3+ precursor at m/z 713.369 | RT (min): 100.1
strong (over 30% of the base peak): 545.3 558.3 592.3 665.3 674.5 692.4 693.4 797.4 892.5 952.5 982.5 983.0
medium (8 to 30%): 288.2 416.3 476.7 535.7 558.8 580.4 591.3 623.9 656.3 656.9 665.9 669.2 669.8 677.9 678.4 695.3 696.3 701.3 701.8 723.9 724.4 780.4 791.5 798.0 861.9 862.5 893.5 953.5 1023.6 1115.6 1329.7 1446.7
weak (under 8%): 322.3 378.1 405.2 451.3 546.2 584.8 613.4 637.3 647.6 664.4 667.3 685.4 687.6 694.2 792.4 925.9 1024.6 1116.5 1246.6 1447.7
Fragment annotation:
ion	m/z
y2	288.2
y3	416.3
y4	545.3
y5	692.4
y6	791.5
y7	892.5
y8	1023.6
b3	580.4
b5	780.4
b7	952.5
b8	1115.6
b8^2	558.3
b9	1246.6
b9^2	623.9
b10^2	674.5
b11	1446.7
b12^2	797.4
b13^2	861.9
b14^2	925.9
b15^2	982.5
y9-H2O^2	584.8
b10-H2O	1329.7
b10-H2O^2	665.3
a2	405.2
y4+i	546.2
y6+i	792.4
y7+i	893.5
b7+i	953.5
y8+i	1024.6
b8+i	1116.5
b11+i	1447.7
Possible peptides: {"(+304.21)-GAFLSGDYMTVFEQIR": 0.99}
PTMs: a TMTpro tag on the N-terminus; Chemical formula: C91[13C]7H149N21[15N]2O28S; Calculated monoisotopic mass: 2137.0839 Da; Intensity explained: 63%; Backbone bonds with an ion: 11 of 15; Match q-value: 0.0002; Protein: Deoxyribose-phosphate aldolase (KY5_5046c, A0A291QF07); Residues: 155-170; Species: Streptomyces formicae; Neutral mass: 2137.085 Da; Order taken from the database: G1-F3, L4-S5, G6-D7

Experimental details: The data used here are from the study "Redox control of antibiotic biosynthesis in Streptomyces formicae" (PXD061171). Taxon: Streptomyces formicae. Sample conditions: material: whole-cell biomass; medium: SFM agar; time: 5 days growth. Enzymatic digestion was performed using trypsin. Peptides were fragmented with CID and the spectra were recorded on Orbitrap Eclipse. Fragment masses are of low resolution, good to about 0.5 m/z.